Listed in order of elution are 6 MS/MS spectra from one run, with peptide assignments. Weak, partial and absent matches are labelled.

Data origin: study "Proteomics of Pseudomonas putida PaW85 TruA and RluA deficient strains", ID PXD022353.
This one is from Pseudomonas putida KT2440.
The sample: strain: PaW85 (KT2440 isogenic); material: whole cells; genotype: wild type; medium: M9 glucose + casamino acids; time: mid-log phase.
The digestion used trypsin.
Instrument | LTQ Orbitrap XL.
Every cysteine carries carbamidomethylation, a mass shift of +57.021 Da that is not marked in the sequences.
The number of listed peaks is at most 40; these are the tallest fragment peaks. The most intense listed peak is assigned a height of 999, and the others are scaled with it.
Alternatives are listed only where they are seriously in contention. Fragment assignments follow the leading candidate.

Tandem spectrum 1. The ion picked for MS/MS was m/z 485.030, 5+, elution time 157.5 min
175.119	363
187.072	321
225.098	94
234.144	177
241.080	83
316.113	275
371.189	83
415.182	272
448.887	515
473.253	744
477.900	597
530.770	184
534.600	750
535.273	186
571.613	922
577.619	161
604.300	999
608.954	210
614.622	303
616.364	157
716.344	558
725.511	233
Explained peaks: 175.119 y1, 473.253 y8++, 530.770 y9++, 604.300 y10++, 448.887 y11+++, 716.344 y12++, 477.900 y12+++, 534.600 y14+++, 577.619 y15+++, 415.182 b4, 187.072 GE internal, 225.098 SH internal, 316.113 GEE internal
Proposed sequence: VGEEFEEGLSHFDFSAAHTRR
Estimated probability: 90%
Formula: C106H153N31O35
Monoisotopic mass: 2420.1145 Da
Taxon: Pseudomonas putida
Observed mass: 2420.114 Da
Order not shown by the fragments: V1-E4, F5-E6, G8-L9, F14-R20

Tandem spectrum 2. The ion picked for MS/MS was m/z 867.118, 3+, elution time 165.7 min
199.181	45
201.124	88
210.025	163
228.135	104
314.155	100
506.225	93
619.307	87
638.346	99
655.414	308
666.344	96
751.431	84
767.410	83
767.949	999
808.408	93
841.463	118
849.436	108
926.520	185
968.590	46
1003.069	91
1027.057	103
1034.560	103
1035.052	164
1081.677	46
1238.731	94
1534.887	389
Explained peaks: 655.414 y7, 968.590 y10, 1081.677 y11, 1534.887 y15, 767.949 y15++, 841.463 y16++, 926.520 y18++, 1034.560 y20++, 201.124 b2, 314.155 b3-H2O, 228.135 IN internal
Proposed sequence: LSMAESEGLM[+15.9949]PQDLINAKPVAAAVK
Estimated probability: 90%
Formula: C112H191N29O37S2
Monoisotopic mass: 2598.3397 Da
Taxon: Pseudomonas putida
Observed mass: 2598.332 Da
Order not shown by the fragments: L1-S2, M3-E5, S6-E7, G8-L9, P11-L14, N16-K18, P19-K25

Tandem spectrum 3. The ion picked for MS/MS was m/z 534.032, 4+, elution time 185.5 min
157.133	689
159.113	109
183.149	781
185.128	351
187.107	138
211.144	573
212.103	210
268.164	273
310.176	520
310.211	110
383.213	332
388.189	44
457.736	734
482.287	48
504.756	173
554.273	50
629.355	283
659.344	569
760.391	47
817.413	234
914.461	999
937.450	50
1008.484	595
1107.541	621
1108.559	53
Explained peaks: 383.213 y3, 482.287 y4, 629.355 y5, 760.391 y6, 817.413 y7, 914.461 y8, 457.736 y8++, 185.128 b2, 157.133 a2, 183.149 LP-CO internal, 211.144 LP internal, 212.103 PN internal, 268.164 LPG internal
Proposed sequence: ALFPNPDHTLLPGMFVHAR
Estimated probability: 65%
Other candidates: AIFPNPDHTLLPGMFVHAR - 25%
Mass alone cannot separate the I and L versions.
Observed mass: 2132.099 Da

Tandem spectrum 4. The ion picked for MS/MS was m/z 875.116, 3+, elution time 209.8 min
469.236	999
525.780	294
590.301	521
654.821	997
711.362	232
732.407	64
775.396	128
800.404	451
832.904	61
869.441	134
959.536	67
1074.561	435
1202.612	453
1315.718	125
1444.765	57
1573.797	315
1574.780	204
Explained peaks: 732.407 y6, 959.536 y8, 1074.561 y9, 1202.612 y10, 1315.718 y11, 1444.765 y12, 1573.797 y13, 800.404 b8, 469.236 b9++, 525.780 b10++, 590.301 b11++, 654.821 b12++, 711.362 b13++, 775.396 b14++, 832.904 b15++, 869.441 parent-NH3+++
Proposed sequence: RMPSGGTIHIEEIQDQVELALMR
Estimated probability: 90%
Formula: C111H187N33O36S2
Monoisotopic mass: 2622.3258 Da
Taxon: Pseudomonas putida
Observed mass: 2622.326 Da
Order not shown by the fragments: R1-I8, Q16-V17, E18-R23

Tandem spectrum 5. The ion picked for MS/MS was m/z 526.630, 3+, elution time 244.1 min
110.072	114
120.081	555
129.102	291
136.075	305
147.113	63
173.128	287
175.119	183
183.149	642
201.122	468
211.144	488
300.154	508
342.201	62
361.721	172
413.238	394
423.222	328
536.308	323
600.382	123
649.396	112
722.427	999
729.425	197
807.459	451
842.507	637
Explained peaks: 147.113 y1, 423.222 y3, 536.308 y4, 649.396 y5, 807.459 y7, 201.122 b2, 129.102 y1-H2O, 173.128 a2, 300.154 LEG internal, 120.081 imm F
Proposed sequence: ISSLEGALGTLLFEK
Estimated probability: 90%
Formula: C72H120N16O23
Monoisotopic mass: 1576.8712 Da
Taxon: Pseudomonas putida
Observed mass: 1576.868 Da
Order not shown by the fragments: I1-S2, S3-L8, G9-T10, F13-E14

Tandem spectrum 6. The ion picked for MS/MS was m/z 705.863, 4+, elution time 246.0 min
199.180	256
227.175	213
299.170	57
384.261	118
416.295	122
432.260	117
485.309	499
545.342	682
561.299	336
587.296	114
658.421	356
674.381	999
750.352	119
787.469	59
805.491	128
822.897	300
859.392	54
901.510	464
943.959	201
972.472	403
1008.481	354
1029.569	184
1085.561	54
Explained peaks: 416.295 y3, 545.342 y4, 658.421 y5, 805.491 y6, 587.296 b6, 750.352 b7, 822.897 b14++, 943.959 b16++, 1008.481 b17++, 787.469 y6-H2O
Proposed sequence: KGAVCAYLETWHLDIEEFIELRK
Estimated probability: 45%
Other candidates: KGAVCAYLETWHLDIEEFLELRK - 45%
Mass alone cannot separate the I and L versions.
Observed mass: 2819.423 Da
Probably mixed in: DEGGFKGPALLQNILESGLR (3+, m/z 705.38): 561.299 y5, 674.381 y6, 859.392 b9, 901.510 y8, 972.472 b10, 1029.569 y9, 1085.561 b11